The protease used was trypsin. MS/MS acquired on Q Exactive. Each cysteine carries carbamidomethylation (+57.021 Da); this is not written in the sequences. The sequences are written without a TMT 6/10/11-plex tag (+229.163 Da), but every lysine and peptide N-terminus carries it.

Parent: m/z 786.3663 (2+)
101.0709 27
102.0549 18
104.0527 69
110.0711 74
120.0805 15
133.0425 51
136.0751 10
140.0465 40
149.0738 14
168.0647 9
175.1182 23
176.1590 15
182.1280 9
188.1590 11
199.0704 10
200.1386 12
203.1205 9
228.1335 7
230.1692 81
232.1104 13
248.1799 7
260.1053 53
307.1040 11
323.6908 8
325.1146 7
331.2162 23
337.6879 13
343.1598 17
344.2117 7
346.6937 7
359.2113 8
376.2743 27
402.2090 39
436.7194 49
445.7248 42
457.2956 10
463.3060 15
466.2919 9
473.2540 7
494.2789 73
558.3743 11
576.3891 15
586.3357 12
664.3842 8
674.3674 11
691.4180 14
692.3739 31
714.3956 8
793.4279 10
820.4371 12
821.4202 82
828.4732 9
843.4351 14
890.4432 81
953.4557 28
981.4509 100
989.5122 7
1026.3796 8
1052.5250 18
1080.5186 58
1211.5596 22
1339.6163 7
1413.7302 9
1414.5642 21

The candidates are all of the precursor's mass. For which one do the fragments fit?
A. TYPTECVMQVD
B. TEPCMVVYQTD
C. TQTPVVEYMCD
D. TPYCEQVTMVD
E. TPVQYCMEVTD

TYPTECVMQVD, choice A.

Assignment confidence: very high
Labelled peaks: 331.22 (b1+) | 494.28 (b2+) | 692.37 (b4+) | 821.42 (b5+) | 981.45 (b6+) | 1080.52 (b7+) | 1211.56 (b8+) | 1339.62 (b9+) | 343.16 (y3-H2O+) | 674.37 (b4-H2O+) | 664.38 (a4+) | 793.43 (a5+) | 953.46 (a6+) | 1052.53 (a7+) | 101.07 (imm(Q)) | 102.05 (imm(E)) | 104.05 (imm(M)) | 133.04 (imm(C(cam))) | 136.08 (imm(Y)) | 230.17 (tag ion)